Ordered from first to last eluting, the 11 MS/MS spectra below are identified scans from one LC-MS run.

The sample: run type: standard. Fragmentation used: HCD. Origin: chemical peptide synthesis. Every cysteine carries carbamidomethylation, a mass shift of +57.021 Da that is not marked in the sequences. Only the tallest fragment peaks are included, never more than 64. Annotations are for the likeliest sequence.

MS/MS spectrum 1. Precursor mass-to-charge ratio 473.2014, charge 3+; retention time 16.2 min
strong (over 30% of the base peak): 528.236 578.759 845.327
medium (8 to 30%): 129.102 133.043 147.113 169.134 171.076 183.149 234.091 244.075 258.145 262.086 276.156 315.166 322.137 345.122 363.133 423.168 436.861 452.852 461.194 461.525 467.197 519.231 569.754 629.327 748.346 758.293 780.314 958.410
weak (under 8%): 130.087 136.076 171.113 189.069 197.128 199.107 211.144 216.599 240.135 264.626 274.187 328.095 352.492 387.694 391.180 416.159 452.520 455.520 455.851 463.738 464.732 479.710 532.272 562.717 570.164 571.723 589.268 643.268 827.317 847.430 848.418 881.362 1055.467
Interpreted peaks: 147.113 (y1+ +K); 276.156 (y2+ +E); 391.180 (y3+ +D); 528.236 (y4+ +H); 264.626 (y4++); 643.268 (y5+ +D); 322.137 (y5++); 758.293 (y6+ +D); 845.327 (y7+ +S); 423.168 (y7++); 958.410 (y8+ +L); 479.710 (y8++); 1055.467 (y9+ +P); 352.492 (y9+++); 578.759 (y10++ +T); 262.086 (b2+ +CT); 363.133 (b3+ +T); 571.723 (b10++); 129.102 (y1-H2O+); 130.087 (y1-NH3+); 258.145 (y2-H2O+); 827.317 (y7-H2O+); 519.231 (y9-H2O++); 569.754 (y10-H2O++); 244.075 (b2-H2O+); 345.122 (b3-H2O+); 562.717 (b10-H2O++); 133.043 (a1+); 234.091 (a2+); 467.197 (p-H2O+++); 171.113 (int(TP-CO)); 183.149 (int(PL-CO)); 199.107 (int(TP)); 211.144 (int(PL))
First choice: CTTPLSDDHDEK (99%)
Share of listed intensity explained: 69%

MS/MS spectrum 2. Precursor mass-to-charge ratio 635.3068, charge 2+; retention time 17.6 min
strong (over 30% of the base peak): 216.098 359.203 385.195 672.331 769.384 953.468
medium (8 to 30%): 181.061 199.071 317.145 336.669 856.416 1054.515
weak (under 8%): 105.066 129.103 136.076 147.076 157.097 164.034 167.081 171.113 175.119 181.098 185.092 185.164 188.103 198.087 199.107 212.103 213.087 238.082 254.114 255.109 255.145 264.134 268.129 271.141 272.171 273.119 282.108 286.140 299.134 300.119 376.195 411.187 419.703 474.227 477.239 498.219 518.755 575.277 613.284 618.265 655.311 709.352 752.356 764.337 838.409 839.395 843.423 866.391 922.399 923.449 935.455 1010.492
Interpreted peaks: 175.119 (y1+ +R); 272.171 (y2+ +P); 359.203 (y3+ +S); 474.227 (y4+ +D); 575.277 (y5+ +T); 672.331 (y6+ +P); 336.669 (y6++); 769.384 (y7+ +P); 385.195 (y7++); 856.416 (y8+ +S); 953.468 (y9+ +P); 477.239 (y9++); 1054.515 (y10+ +T); 216.098 (b2+ +SQ); 317.145 (b3+ +T); 255.145 (y2-NH3+); 752.356 (y7-NH3+); 838.409 (y8-H2O+); 839.395 (y8-NH3+); 419.703 (y8-H2O++); 935.455 (y9-H2O+); 518.755 (y10-H2O++); 198.087 (b2-H2O+); 199.071 (b2-NH3+); 299.134 (b3-H2O+); 300.119 (b3-NH3+); 188.103 (a2+); 157.097 (int(PS-CO)); 167.081 (int(PS-H2O)); 171.113 (int(TP-CO)); 181.098 (int(TP-H2O)); 185.092 (int(PS)); 199.107 (int(TP)); 268.129 (int(TPS-H2O)); 286.140 (int(TPS)); 411.187 (int(PPTD)); 498.219 (int(PPTDS))
First choice: SQTPSPPTDSPR (99%)
Share of listed intensity explained: 87%

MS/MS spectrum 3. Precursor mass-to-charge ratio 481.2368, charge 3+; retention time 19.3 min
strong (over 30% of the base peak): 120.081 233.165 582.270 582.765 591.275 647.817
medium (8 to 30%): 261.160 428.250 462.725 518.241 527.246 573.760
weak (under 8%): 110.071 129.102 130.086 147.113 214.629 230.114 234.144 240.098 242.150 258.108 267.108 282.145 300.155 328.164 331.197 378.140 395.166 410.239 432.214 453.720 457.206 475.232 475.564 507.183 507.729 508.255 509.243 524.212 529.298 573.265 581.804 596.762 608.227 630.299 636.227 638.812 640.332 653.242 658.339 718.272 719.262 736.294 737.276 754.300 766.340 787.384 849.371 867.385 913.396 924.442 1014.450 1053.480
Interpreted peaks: 147.113 (y1+ +K); 234.144 (y2+ +S); 331.197 (y3+ +P); 428.250 (y4+ +P); 214.629 (y4++); 529.298 (y5+ +T); 658.339 (y6+ +E); 787.384 (y7+ +E); 924.442 (y8+ +H); 462.725 (y8++); 1053.480 (y9+ +E); 527.246 (y9++); 591.275 (y10++ +Q); 647.817 (y11++ +L); 432.214 (y11+++); 261.160 (b2+ +FL); 328.164 (b5++ +QEH); 913.396 (b7+ +EE); 457.206 (b7++); 1014.450 (b8+ +T); 507.729 (b8++); 129.102 (y1-H2O+); 130.086 (y1-NH3+); 410.239 (y4-H2O+); 640.332 (y6-H2O+); 453.720 (y8-H2O++); 518.241 (y9-H2O++); 582.270 (y10-H2O++); 582.765 (y10-NH3++); 638.812 (y11-H2O++); 233.165 (a2+); 475.232 (p-H2O+++); 475.564 (p-NH3+++); 230.114 (int(QE-CO)); 240.098 (int(QE-H2O)); 242.150 (int(LQ)); 258.108 (int(QE)); 267.108 (int(EH)); 282.145 (int(PPS)); 395.166 (int(QEH)); 508.255 (int(LQEH)); 524.212 (int(QEHE)); 110.071 (Imm-H); 120.081 (Imm-F)
First choice: FLQEHEETPPSK (99%)
Share of listed intensity explained: 91%

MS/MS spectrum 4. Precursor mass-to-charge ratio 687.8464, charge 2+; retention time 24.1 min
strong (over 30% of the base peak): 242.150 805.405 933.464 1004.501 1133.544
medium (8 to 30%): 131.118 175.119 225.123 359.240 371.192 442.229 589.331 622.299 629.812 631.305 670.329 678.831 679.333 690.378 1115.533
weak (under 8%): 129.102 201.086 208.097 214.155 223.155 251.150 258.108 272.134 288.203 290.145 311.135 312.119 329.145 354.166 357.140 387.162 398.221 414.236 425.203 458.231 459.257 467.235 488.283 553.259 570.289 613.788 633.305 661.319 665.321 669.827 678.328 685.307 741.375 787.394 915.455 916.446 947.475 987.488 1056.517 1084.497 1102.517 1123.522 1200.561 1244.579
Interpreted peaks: 175.119 (y1+ +R); 288.203 (y2+ +L); 359.240 (y3+ +A); 488.283 (y4+ +E); 589.331 (y5+ +T); 690.378 (y6+ +T); 805.405 (y7+ +D); 933.464 (y8+ +Q); 467.235 (y8++); 1004.501 (y9+ +A); 1133.544 (y10+ +E); 631.305 (y11++ +Q); 242.150 (b2+ +LQ); 371.192 (b3+ +E); 442.229 (b4+ +A); 570.289 (b5+ +Q); 787.394 (y7-H2O+); 915.455 (y8-H2O+); 916.446 (y8-NH3+); 458.231 (y8-H2O++); 1115.533 (y10-H2O+); 1244.579 (y11-NH3+); 622.299 (y11-H2O++); 225.123 (b2-NH3+); 354.166 (b3-NH3+); 425.203 (b4-NH3+); 553.259 (b5-NH3+); 214.155 (a2+); 414.236 (a4+); 679.333 (p-NH3++); 201.086 (int(EA)); 258.108 (int(QE)); 311.135 (int(QEA-H2O)); 329.145 (int(QEA))
First choice: LQEAQDTTEALR (99%)
Share of listed intensity explained: 78%

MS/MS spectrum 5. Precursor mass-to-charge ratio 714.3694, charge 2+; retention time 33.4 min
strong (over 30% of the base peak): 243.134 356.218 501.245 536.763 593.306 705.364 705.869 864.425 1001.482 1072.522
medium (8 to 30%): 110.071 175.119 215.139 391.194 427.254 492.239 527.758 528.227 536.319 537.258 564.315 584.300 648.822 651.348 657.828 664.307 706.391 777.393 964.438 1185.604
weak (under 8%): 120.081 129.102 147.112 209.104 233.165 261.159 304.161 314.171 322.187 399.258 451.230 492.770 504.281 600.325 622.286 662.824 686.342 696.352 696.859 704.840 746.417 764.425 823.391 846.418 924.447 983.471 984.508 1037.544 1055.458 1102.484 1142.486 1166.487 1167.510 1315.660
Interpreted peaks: 175.119 (y1+ +R); 304.161 (y2+ +E); 391.194 (y3+ +S); 504.281 (y4+ +L); 664.307 (y5+ +C); 777.393 (y6+ +L); 864.425 (y7+ +S); 1001.482 (y8+ +H); 501.245 (y8++); 1072.522 (y9+ +A); 536.763 (y9++); 1185.604 (y10+ +I); 593.306 (y10++); 657.828 (y11++ +E); 243.134 (b2+ +IE); 356.218 (b3+ +I); 427.254 (b4+ +A); 564.315 (b5+ +H); 651.348 (b6+ +S); 764.425 (b7+ +L); 1037.544 (b9+ +CL); 846.418 (y7-H2O+); 983.471 (y8-H2O+); 492.239 (y8-H2O++); 527.758 (y9-H2O++); 584.300 (y10-H2O++); 648.822 (y11-H2O++); 746.417 (b7-H2O+); 215.139 (a2+); 399.258 (a4+); 536.319 (a5+); 705.364 (p-H2O++); 209.104 (int(AH)); 314.171 (int(EIA)); 322.187 (int(IAH)); 451.230 (int(EIAH)); 110.071 (Imm-H); 705.869 (p-H2O++ 13C)
First choice: IEIAHSLCLSER (99%)
Share of listed intensity explained: 86%

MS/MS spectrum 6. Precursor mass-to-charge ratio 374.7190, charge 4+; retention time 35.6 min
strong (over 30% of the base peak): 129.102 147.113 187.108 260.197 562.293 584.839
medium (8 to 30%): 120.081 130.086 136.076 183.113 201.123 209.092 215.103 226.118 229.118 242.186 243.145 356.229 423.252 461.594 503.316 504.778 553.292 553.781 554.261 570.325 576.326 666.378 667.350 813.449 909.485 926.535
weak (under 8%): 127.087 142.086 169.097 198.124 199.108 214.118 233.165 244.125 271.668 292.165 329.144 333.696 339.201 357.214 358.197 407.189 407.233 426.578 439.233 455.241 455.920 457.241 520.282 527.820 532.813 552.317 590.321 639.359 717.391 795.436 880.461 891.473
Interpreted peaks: 147.113 (y1+ +K); 260.197 (y2+ +I); 503.316 (y4+ +KD); 666.378 (y5+ +Y); 333.696 (y5++); 813.449 (y6+ +F); 407.233 (y6++); 926.535 (y7+ +I); 527.820 (y8++ +K); 584.839 (y9++ +N); 423.252 (y10+++ +V); 461.594 (y11+++ +D); 229.118 (b2+ +LD); 570.325 (b5+ +VNK); 129.102 (y1-H2O+); 130.086 (y1-NH3+); 242.186 (y2-H2O+); 357.214 (y3-H2O+); 358.197 (y3-NH3+); 795.436 (y6-H2O+); 576.326 (y9-NH3++); 552.317 (b5-H2O+); 201.123 (a2+); 187.108 (int(DV-CO)); 214.118 (int(VN)); 215.103 (int(DV)); 243.145 (int(NK)); 292.165 (int(YK)); 329.144 (int(DVN)); 356.229 (int(NKI)); 407.189 (int(YKD)); 439.233 (int(FYK)); 457.241 (int(DVNK)); 554.261 (int(FYKD)); 120.081 (Imm-F); 136.076 (Imm-Y)
First choice: LDVNKIFYKDIK (99%)
Share of listed intensity explained: 77%

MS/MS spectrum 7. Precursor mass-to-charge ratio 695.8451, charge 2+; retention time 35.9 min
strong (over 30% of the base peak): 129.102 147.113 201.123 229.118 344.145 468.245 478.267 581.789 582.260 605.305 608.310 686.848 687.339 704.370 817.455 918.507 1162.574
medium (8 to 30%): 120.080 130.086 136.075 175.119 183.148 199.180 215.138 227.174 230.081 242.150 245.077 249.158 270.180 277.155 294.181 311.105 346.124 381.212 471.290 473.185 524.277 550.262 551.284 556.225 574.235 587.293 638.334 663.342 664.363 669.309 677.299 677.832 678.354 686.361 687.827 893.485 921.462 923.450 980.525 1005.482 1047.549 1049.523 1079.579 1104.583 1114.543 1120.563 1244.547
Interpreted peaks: 147.113 (y1+ +K); 294.181 (y2+ +F); 381.212 (y3+ +S); 468.245 (y4+ +S); 605.305 (y5+ +H); 704.370 (y6+ +V); 817.455 (y7+ +L); 918.507 (y8+ +T); 1047.549 (y9+ +E); 524.277 (y9++); 1162.574 (y10+ +D); 581.789 (y10++); 638.334 (y11++ +L); 229.118 (b2+ +DL); 344.145 (b3+ +D); 473.185 (b4+ +E); 574.235 (b5+ +T); 923.450 (b8+ +LVH); 129.102 (y1-H2O+); 130.086 (y1-NH3+); 277.155 (y2-NH3+); 587.293 (y5-H2O+); 686.361 (y6-H2O+); 556.225 (b5-H2O+); 669.309 (b6-H2O+); 201.123 (a2+); 686.848 (p-H2O++); 687.339 (p-NH3++); 215.138 (int(TL)); 245.077 (int(DE)); 346.124 (int(DET)); 120.080 (Imm-F)
First choice: DLDETLVHSSFK (99%)
Share of listed intensity explained: 62%

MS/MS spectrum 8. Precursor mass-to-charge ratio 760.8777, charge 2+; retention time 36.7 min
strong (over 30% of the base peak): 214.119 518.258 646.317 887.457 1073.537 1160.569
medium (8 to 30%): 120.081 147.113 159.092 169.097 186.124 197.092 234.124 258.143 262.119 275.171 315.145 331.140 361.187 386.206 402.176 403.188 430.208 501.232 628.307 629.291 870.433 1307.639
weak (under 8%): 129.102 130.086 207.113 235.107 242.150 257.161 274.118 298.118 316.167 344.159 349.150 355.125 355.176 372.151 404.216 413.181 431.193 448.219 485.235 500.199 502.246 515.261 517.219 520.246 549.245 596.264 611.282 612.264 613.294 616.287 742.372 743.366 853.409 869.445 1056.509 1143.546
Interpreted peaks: 147.113 (y1+ +K); 275.171 (y2+ +Q); 404.216 (y3+ +E); 518.258 (y4+ +N); 646.317 (y5+ +Q); 887.457 (y7+ +QI); 1073.537 (y8+ +W); 1160.569 (y9+ +S); 1307.639 (y10+ +F); 214.119 (b2+ +VN); 361.187 (b3+ +F); 448.219 (b4+ +S); 129.102 (y1-H2O+); 130.086 (y1-NH3+); 257.161 (y2-H2O+); 258.143 (y2-NH3+); 386.206 (y3-H2O+); 501.232 (y4-NH3+); 628.307 (y5-H2O+); 629.291 (y5-NH3+); 742.372 (y6-NH3+); 869.445 (y7-H2O+); 870.433 (y7-NH3+); 1056.509 (y8-NH3+); 1143.546 (y9-NH3+); 197.092 (b2-NH3+); 344.159 (b3-NH3+); 430.208 (b4-H2O+); 431.193 (b4-NH3+); 616.287 (b5-H2O+); 186.124 (a2+); 207.113 (int(FS-CO)); 234.124 (int(NF-CO)); 235.107 (int(FS)); 242.150 (int(QI)); 262.119 (int(NF)); 274.118 (int(SW)); 315.145 (int(WQ)); 331.140 (int(NFS-H2O)); 349.150 (int(NFS)); 372.151 (int(QNE)); 402.176 (int(SWQ)); 485.235 (int(IQNE)); 515.261 (int(SWQI)); 549.245 (int(FSWQ)); 120.081 (Imm-F); 159.092 (Imm-W)
First choice: VNFSWQIQNEQK (99%)
Share of listed intensity explained: 88%

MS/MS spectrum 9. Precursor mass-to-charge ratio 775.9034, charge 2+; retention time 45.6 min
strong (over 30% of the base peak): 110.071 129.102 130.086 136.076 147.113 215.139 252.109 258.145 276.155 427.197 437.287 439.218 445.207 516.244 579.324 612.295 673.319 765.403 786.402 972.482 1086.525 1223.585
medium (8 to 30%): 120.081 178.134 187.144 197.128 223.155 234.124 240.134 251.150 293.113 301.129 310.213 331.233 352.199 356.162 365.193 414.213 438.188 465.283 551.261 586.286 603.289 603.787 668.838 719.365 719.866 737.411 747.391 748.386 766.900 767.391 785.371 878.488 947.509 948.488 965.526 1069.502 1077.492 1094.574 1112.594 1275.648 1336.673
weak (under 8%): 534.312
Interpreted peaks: 147.113 (y1+ +K); 276.155 (y2+ +E); 439.218 (y3+ +Y); 586.286 (y4+ +F); 673.319 (y5+ +S); 786.402 (y6+ +L); 972.482 (y7+ +W); 1086.525 (y8+ +N); 1223.585 (y9+ +H); 612.295 (y9++); 1336.673 (y10+ +L); 668.838 (y10++); 719.365 (y11++ +T); 215.139 (b2+ +LT); 465.283 (b4+ +LH); 579.324 (b5+ +N); 765.403 (b6+ +W); 878.488 (b7+ +L); 965.526 (b8+ +S); 1112.594 (b9+ +F); 1275.648 (b10+ +Y); 129.102 (y1-H2O+); 130.086 (y1-NH3+); 258.145 (y2-H2O+); 1069.502 (y8-NH3+); 603.289 (y9-H2O++); 603.787 (y9-NH3++); 197.128 (b2-H2O+); 310.213 (b3-H2O+); 747.391 (b6-H2O+); 947.509 (b8-H2O+); 948.488 (b8-NH3+); 1094.574 (b9-H2O+); 187.144 (a2+); 437.287 (a4+); 737.411 (a6+); 766.900 (p-H2O++); 767.391 (p-NH3++); 223.155 (int(LH-CO)); 251.150 (int(LH)); 252.109 (int(HN)); 293.113 (int(YE)); 301.129 (int(NW)); 352.199 (int(TLH)); 365.193 (int(LHN)); 414.213 (int(NWL)); 438.188 (int(HNW)); 110.071 (Imm-H); 120.081 (Imm-F); 136.076 (Imm-Y); 719.866 (y11++ 13C)
First choice: LTLHNWLSFYEK (99%)
Share of listed intensity explained: 87%

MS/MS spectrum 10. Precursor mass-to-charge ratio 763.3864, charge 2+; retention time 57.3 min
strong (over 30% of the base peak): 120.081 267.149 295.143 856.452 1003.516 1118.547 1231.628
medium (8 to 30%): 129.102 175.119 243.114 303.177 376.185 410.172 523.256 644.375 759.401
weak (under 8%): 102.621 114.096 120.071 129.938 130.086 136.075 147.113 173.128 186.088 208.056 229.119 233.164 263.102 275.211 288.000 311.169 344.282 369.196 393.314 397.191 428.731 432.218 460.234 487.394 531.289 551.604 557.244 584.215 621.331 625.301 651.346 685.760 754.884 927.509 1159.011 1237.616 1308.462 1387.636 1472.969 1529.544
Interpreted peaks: 175.119 (y1+ +R); 303.177 (y2+ +Q); 432.218 (y3+ +E); 531.289 (y4+ +V); 644.375 (y5+ +L); 759.401 (y6+ +D); 856.452 (y7+ +P); 428.731 (y7++); 1003.516 (y8+ +F); 1118.547 (y9+ +D); 1231.628 (y10+ +I); 295.143 (b2+ +FF); 523.256 (b4+ +ID); 267.149 (a2+); 754.884 (p-NH3++); 229.119 (int(ID)); 263.102 (int(DF)); 376.185 (int(FID)); 120.081 (Imm-F)
First choice: FFIDFPDLVEQR (99%)
Share of listed intensity explained: 76%

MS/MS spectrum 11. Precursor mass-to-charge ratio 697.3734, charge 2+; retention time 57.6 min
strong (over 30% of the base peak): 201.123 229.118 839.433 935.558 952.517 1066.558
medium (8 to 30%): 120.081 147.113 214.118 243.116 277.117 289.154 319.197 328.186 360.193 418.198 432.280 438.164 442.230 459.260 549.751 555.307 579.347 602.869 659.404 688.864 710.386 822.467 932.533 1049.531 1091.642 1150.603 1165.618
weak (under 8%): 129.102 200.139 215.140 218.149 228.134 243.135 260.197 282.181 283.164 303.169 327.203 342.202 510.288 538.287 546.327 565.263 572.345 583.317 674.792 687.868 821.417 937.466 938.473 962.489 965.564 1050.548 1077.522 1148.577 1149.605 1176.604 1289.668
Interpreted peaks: 147.113 (y1+ +K); 218.149 (y2+ +A); 319.197 (y3+ +T); 432.280 (y4+ +L); 579.347 (y5+ +F); 710.386 (y6+ +M); 839.433 (y7+ +E); 952.517 (y8+ +I); 1066.558 (y9+ +N); 1165.618 (y10+ +V); 583.317 (y10++); 229.118 (b2+ +DL); 328.186 (b3+ +V); 442.230 (b4+ +N); 555.307 (b5+ +I); 1176.604 (b10+); 129.102 (y1-H2O+); 200.139 (y2-H2O+); 821.417 (y7-H2O+); 1049.531 (y9-NH3+); 538.287 (b5-NH3+); 201.123 (a2+); 688.864 (p-NH3++); 214.118 (int(VN)); 215.140 (int(LT)); 228.134 (int(NI)); 243.135 (int(IE)); 327.203 (int(LVN)); 120.081 (Imm-F)
First choice: DLVNIEMFLTAK (99%)
Share of listed intensity explained: 63%